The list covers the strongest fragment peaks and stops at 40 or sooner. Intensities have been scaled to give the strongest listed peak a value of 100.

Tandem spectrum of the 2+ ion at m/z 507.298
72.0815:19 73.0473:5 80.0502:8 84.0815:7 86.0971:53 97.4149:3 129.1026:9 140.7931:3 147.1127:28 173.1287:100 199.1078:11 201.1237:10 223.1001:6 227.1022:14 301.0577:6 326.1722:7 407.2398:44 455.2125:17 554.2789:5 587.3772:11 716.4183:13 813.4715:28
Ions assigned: y1 147.1127, y5 587.3772, y6 716.4183, y7 813.4715, y7^2+ 407.2398, b2 201.1237, y1-H2O 129.1026, a2 173.1287, int. PE-CO 199.1078, int. PE 227.1022, int. PEV 326.1722, int. PEVE 455.2125, int. PEVEV 554.2789, imm V 72.0815, imm K-NH3 84.0815, imm L/I 86.0971
Hits:
  SIPEVEVLK (confidence 0.99)
Mods: none | Calculated monoisotopic mass: 1012.5805 Da | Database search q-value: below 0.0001 | Measured neutral mass: 1012.581 Da

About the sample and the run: The sample was taken from Nitrososphaera viennensis EN76. Experimental condition: strain: EN76; material: cells; treatment: copper limitation (TETA chelator); time: 13 days; extract: TRIzol protein extract. Proteins were cut into peptides with trypsin. The instrument used was Q Exactive Plus. Multiply charged fragments may be listed at their singly charged m/z, since the data were charge-deconvoluted.